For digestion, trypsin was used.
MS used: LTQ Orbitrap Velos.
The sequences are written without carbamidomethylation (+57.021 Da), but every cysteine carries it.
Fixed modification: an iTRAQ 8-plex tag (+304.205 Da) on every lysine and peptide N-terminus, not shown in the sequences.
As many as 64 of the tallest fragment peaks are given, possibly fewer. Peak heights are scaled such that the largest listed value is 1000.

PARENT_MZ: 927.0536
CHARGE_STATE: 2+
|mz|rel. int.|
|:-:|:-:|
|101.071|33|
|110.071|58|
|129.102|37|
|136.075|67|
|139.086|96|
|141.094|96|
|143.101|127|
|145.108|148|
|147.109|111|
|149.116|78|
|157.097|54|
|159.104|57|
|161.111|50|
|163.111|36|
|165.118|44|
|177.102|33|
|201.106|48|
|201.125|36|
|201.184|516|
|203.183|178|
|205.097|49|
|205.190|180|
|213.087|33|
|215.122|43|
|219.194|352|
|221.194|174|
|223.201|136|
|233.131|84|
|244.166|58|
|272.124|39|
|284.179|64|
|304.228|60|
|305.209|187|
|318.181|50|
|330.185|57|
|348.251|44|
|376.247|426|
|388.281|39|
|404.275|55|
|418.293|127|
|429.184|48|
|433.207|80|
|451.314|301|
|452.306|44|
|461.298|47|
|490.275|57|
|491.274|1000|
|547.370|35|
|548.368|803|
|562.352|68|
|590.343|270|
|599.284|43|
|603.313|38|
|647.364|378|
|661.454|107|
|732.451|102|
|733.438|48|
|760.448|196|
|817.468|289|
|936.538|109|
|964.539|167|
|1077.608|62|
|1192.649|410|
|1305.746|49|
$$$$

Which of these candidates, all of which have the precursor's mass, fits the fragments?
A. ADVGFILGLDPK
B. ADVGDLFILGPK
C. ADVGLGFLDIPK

Option: C; peptide: ADVGLGFLDIPK.

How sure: 99%
Assignments: b2 = 491.27, y2 = 548.37, b1 = 376.25, b9 = 1192.65, b4 = 647.36, y1 = 451.31, b6 = 817.47, b3 = 590.34, b5 = 760.45, whole tag = 305.21, b7 = 964.54, a7 = 936.54, y3 = 661.45, a5 = 732.45, int(GFLD) = 433.21, a3 = 562.35, b8 = 1077.61, int(VG) = 157.10, int(LGF) = 318.18, int(GF) = 205.10, b10 = 1305.75, a1 = 348.25, int(DVG) = 272.12, int(VG-CO) = 129.10, int(GF-CO) = 177.10